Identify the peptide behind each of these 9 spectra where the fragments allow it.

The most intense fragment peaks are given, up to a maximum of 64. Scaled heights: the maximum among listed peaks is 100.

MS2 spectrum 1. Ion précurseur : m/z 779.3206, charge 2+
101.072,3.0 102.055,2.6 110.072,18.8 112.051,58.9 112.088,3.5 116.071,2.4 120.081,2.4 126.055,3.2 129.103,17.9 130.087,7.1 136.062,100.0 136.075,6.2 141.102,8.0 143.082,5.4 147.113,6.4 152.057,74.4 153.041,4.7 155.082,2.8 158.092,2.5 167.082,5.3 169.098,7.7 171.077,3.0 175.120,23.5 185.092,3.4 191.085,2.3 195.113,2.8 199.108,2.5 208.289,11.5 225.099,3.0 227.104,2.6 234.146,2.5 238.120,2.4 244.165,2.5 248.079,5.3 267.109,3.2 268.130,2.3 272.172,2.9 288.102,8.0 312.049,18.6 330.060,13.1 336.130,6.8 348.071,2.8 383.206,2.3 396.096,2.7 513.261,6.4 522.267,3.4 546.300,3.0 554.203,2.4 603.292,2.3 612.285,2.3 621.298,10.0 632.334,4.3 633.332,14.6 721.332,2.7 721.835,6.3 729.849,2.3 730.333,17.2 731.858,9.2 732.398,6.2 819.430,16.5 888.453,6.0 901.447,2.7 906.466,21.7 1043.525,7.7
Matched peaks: 175.12 = y1, 546.30 = y6, 633.33 = y7, 732.40 = y8, 819.43 = y9, 906.47 = y10, 1043.53 = y11, 522.27 = y11^2+, 158.09 = y1-NH3, 888.45 = y10-H2O, 513.26 = y11-H2O^2+, 621.30 = y13-H3PO4^2+, 288.10 = b3-H3PO4, 554.20 = b5-H3PO4, 191.09 = a2, 730.33 = precursor-H3PO4^2+, 102.06 = imm E, 110.07 = imm H, 112.09 = imm R-NH3
Match: SMS(+79.97)EHSSVSGGGLSR, leaning; else S(+79.97)MSEHSSVSGGGLSR, doubtful
Same sequence; the site is what is uncertain.

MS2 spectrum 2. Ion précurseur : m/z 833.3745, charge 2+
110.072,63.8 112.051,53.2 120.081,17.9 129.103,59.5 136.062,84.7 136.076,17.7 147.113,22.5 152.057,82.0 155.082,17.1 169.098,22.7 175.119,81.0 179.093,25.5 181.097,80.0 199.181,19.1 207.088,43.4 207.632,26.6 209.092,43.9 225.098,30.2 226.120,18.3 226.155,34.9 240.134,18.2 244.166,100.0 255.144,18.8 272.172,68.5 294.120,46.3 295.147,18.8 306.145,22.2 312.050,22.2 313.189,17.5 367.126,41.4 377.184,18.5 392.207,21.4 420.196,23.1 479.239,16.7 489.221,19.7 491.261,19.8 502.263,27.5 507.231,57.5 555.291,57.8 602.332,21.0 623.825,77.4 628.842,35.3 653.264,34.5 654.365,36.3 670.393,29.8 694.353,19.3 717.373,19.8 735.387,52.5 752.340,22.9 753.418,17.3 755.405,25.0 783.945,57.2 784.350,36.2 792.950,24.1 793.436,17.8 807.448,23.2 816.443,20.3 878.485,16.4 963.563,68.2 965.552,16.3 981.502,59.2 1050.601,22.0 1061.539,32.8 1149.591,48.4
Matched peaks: 147.11 = y1, 244.17 = y2, 653.26 = y6, 752.34 = y7, 1061.54 = y10, 129.10 = y1-H2O, 226.16 = y2-H2O, 313.19 = y3-H3PO4, 555.29 = y6-H3PO4, 654.37 = y7-H3PO4, 963.56 = y10-H3PO4, 1050.60 = y11-H3PO4, 420.20 = b4-H3PO4, 507.23 = b5-H3PO4, 717.37 = b7-H3PO4, 816.44 = b8-H3PO4, 110.07 = imm H
Match: VNS(+79.97)HSPLVVGGQS(+79.97)PK, leaning; else VNSHS(+79.97)PLVVGGQS(+79.97)PK, doubtful
Same sequence; the site is what is uncertain.

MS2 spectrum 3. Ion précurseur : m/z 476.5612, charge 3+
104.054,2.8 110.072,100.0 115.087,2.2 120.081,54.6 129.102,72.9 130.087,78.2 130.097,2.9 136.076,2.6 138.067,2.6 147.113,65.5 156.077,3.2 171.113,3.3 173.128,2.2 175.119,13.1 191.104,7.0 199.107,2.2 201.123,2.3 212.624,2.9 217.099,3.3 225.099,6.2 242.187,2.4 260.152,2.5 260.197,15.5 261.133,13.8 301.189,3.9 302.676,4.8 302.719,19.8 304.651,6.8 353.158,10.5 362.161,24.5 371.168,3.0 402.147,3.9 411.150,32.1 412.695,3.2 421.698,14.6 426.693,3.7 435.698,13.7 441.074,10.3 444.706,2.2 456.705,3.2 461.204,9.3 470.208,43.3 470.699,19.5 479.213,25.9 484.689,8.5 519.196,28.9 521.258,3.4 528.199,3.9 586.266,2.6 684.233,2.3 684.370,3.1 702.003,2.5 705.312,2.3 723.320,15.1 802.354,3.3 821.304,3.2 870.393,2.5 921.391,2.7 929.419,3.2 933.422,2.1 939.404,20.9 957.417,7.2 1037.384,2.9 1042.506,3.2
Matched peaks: 147.11 = y1, 260.20 = y2, 225.10 = b2, 191.10 = b3^2+, 821.30 = b7, 411.15 = b7^2+, 484.69 = b8^2+, 528.20 = b9^2+, 129.10 = y1-H2O, 130.09 = y1-NH3, 242.19 = y2-H2O, 521.26 = b5-H3PO4, 261.13 = b5-H3PO4^2+, 304.65 = b6-H3PO4^2+, 723.32 = b7-H3PO4, 362.16 = b7-H3PO4^2+, 402.15 = b7-H2O^2+, 870.39 = b8-H3PO4, 435.70 = b8-H3PO4^2+, 957.42 = b9-H3PO4, 1037.38 = b9-H2O, 479.21 = b9-H3PO4^2+, 519.20 = b9-H2O^2+, 173.13 = int(SL-CO), 201.12 = int(SL), 110.07 = imm H, 120.08 = imm F
Match: HSRAS(+79.97)SDFSLLK, fairly confident; else HSRASS(+79.97)DFSLLK, doubtful
Same sequence; the site is what is uncertain.

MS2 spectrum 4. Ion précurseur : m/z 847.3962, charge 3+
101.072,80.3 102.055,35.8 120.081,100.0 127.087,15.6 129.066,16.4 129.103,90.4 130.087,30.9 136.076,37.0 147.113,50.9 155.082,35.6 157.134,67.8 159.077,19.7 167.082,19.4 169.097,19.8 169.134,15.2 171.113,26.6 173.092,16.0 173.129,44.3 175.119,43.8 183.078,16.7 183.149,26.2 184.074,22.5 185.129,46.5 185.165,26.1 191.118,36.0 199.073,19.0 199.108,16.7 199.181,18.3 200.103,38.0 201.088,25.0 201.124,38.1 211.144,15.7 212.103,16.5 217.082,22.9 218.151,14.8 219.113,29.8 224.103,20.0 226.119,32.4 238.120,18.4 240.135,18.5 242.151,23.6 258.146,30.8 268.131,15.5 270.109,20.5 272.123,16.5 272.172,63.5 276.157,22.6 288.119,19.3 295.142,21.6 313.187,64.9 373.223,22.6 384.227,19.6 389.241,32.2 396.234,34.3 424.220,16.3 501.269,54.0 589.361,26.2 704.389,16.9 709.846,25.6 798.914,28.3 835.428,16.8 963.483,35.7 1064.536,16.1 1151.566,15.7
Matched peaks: 147.11 = y1, 276.16 = y2, 389.24 = y3, 589.36 = y5, 704.39 = y6, 835.43 = y7, 963.48 = y9, 1064.54 = y10, 1151.57 = y11, 185.13 = b2, 313.19 = b3, 384.23 = b4, 129.10 = y1-H2O, 130.09 = y1-NH3, 258.15 = y2-H2O, 709.85 = y14-H3PO4^2+, 157.13 = a2, 226.12 = int(GPA), 270.11 = int(ASE-H2O), 288.12 = int(ASE), 101.07 = imm Q, 102.06 = imm E
Match: ALQASEAQGPAS(+79.97)PTSTGAMDSLLEK, leaning; else ALQASEAQGPASPT(+79.97)STGAMDSLLEK, doubtful
Same sequence; the site is what is uncertain.

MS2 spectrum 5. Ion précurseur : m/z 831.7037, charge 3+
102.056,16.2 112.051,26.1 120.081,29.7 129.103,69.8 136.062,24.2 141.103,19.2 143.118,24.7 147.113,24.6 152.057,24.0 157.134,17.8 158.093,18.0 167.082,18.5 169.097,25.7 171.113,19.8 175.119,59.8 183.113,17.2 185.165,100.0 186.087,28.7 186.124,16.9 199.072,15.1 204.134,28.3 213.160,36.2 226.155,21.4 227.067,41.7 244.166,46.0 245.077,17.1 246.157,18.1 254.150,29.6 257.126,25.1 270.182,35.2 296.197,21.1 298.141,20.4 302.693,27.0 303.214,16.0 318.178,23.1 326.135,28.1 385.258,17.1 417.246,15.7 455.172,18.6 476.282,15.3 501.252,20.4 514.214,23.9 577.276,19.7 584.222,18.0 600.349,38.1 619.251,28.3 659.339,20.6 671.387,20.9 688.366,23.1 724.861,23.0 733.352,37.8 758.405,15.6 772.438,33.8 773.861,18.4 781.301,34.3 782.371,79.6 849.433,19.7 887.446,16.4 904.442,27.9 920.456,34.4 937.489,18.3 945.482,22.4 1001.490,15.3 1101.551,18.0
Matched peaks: 175.12 = y1, 476.28 = y4, 688.37 = y6, 920.46 = y8, 226.16 = b2, 577.28 = b5, 158.09 = y1-NH3, 186.12 = y3-H2O^2+
Match: KPS(+79.97)IAPSTTS(+79.97)TNLDMTPDSLTR, doubtful; else KPS(+79.97)IAPS(+79.97)TTSTNLDMTPDSLTR, doubtful; else KPS(+79.97)IAPSTTST(+79.97)NLDMTPDSLTR, doubtful; else KPS(+79.97)IAPSTT(+79.97)STNLDMTPDSLTR, doubtful
Same sequence; the site is what is uncertain.

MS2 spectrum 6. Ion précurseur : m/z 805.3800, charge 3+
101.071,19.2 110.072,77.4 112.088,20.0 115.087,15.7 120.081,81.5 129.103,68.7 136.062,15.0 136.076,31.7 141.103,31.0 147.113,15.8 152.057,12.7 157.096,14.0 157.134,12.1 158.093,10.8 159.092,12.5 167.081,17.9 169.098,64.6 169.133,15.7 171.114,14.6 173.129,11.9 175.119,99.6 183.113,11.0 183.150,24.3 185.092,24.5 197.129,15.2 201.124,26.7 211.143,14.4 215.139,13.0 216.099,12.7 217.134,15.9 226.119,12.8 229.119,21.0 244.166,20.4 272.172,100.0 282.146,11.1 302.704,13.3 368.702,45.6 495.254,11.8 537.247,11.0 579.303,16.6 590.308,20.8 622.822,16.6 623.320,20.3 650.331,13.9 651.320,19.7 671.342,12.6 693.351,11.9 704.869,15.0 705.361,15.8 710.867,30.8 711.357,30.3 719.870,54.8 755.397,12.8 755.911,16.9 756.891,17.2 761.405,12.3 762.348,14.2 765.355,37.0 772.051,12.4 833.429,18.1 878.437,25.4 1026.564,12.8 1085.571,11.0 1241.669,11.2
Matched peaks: 175.12 = y1, 368.70 = y6^2+, 229.12 = b2, 765.36 = b7, 878.44 = b8, 158.09 = y1-NH3, 495.25 = y9-H3PO4^2+, 579.30 = y11-H3PO4^2+, 622.82 = y12-H3PO4^2+, 671.34 = y13-H3PO4^2+, 719.87 = y14-H3PO4^2+, 833.43 = y16-H3PO4^2+, 201.12 = a2, 282.15 = int(PPS), 110.07 = imm H, 112.09 = imm R-NH3, 623.32 = y12-H3PO4^2+ 13C
Match: LDLDGHNLPPSPAPSS(+79.97)PHNGRR, leaning; else LDLDGHNLPPSPAPS(+79.97)SPHNGRR, doubtful
Same sequence; the site is what is uncertain.

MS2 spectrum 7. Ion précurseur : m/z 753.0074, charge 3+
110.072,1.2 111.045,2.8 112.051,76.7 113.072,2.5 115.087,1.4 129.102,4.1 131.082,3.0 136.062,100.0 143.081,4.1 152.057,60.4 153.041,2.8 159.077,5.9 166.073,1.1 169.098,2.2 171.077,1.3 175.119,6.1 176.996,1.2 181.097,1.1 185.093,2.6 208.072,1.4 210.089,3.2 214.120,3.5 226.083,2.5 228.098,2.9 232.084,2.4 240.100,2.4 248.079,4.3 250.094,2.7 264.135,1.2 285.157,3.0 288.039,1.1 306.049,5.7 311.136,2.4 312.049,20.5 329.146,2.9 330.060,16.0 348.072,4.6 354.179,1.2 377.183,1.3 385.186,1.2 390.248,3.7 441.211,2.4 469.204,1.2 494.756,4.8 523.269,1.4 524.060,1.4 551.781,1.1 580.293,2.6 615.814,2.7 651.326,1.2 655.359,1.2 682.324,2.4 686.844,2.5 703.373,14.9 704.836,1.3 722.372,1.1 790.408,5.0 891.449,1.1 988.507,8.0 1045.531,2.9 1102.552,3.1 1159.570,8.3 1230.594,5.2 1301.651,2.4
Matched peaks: 175.12 = y1, 390.25 = y3, 703.37 = y6, 790.41 = y7, 891.45 = y8, 988.51 = y9, 494.76 = y9^2+, 1045.53 = y10, 523.27 = y10^2+, 1102.55 = y11, 551.78 = y11^2+, 1159.57 = y12, 580.29 = y12^2+, 1230.59 = y13, 615.81 = y13^2+, 1301.65 = y14, 651.33 = y14^2+, 686.84 = y15^2+, 722.37 = y16^2+, 159.08 = b2, 228.10 = b3-H3PO4, 329.15 = b4-H3PO4, 131.08 = a2, 214.12 = int(AAA), 285.16 = int(AAAA)
Match: ASS(+79.97)TTGSAAAAAAGGGPTSPSESKR, doubtful; else ASST(+79.97)TGSAAAAAAGGGPTSPSESKR, doubtful; else ASSTTGS(+79.97)AAAAAAGGGPTSPSESKR, doubtful; else ASSTT(+79.97)GSAAAAAAGGGPTSPSESKR, doubtful
Same sequence; the site is what is uncertain.

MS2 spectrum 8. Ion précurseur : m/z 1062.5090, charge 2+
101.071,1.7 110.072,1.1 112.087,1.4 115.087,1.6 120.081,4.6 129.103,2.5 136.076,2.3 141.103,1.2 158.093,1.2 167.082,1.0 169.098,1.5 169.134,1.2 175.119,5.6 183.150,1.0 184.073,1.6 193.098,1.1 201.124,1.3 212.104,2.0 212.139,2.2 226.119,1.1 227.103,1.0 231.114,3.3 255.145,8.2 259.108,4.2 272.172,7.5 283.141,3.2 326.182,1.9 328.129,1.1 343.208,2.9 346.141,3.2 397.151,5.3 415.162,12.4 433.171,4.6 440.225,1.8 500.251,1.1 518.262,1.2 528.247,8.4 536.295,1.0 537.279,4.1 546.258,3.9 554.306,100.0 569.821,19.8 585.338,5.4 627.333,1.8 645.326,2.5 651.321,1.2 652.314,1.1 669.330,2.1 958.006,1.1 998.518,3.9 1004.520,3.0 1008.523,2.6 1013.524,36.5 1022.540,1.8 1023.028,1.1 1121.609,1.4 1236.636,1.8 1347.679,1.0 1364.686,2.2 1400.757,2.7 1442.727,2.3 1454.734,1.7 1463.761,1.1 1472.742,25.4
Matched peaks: 175.12 = y1, 272.17 = y2, 343.21 = y3, 554.31 = y5, 669.33 = y6, 569.82 = y10^2+, 627.33 = y11^2+, 958.01 = y17^2+, 158.09 = y1-NH3, 255.15 = y2-NH3, 326.18 = y3-NH3, 440.23 = y4-NH3, 537.28 = y5-NH3, 651.32 = y6-H2O, 1008.52 = y9-NH3, 1121.61 = y10-NH3, 1236.64 = y11-NH3, 1364.69 = y12-NH3, 1463.76 = y13-NH3, 259.11 = b2-H3PO4, 346.14 = b3-H3PO4, 433.17 = b4-H3PO4, 546.26 = b5-H3PO4, 645.33 = b6-H3PO4, 1472.74 = b13-H3PO4, 1013.52 = precursor-H3PO4^2+, 141.10 = int(AP-CO), 169.10 = int(AP), 201.12 = int(SL), 212.10 = int(PN), 283.14 = int(PNA), 101.07 = imm Q, 112.09 = imm R-NH3, 120.08 = imm F
Match: (+42.01)-S(+79.97)FSSLVQDLSLRDPNAPR, leaning; else (+42.01)-SFS(+79.97)SLVQDLSLRDPNAPR, doubtful; else (+42.01)-SFSS(+79.97)LVQDLSLRDPNAPR, doubtful
Same sequence; the site is what is uncertain.

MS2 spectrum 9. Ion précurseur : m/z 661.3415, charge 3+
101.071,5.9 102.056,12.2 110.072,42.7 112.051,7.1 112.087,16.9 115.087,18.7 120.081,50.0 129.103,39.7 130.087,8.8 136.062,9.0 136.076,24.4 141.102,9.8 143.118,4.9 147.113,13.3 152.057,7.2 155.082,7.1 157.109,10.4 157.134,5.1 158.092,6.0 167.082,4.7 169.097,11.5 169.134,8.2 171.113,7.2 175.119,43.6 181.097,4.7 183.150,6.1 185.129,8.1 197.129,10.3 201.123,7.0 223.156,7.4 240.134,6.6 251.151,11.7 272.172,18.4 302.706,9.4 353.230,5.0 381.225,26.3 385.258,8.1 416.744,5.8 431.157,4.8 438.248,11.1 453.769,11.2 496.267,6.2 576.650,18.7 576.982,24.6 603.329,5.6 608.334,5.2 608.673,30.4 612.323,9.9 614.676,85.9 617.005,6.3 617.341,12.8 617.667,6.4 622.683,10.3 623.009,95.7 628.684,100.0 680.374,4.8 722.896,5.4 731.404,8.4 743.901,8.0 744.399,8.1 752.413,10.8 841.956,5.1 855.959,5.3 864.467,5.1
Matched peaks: 175.12 = y1, 385.26 = y3, 381.23 = b3, 416.74 = b7^2+, 157.11 = y1-H2O, 158.09 = y1-NH3, 752.41 = y13-H3PO4^2+, 197.13 = a2, 353.23 = a3, 628.68 = precursor-H3PO4^3+, 101.07 = imm Q, 102.06 = imm E, 112.09 = imm R-NH3
Match: (-17.03)-QLRPPTRGS(+79.97)EQQRPLR, leaning; else (-17.03)-QLRPPT(+79.97)RGSEQQRPLR, doubtful
Same sequence; the site is what is uncertain.

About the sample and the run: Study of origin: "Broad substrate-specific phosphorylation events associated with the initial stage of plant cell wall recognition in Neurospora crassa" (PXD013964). Sampled organism(s): Neurospora crassa. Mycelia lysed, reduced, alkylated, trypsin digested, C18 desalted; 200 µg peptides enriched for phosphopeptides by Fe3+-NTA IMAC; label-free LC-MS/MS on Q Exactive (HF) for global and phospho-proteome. The peptides result from digestion with trypsin.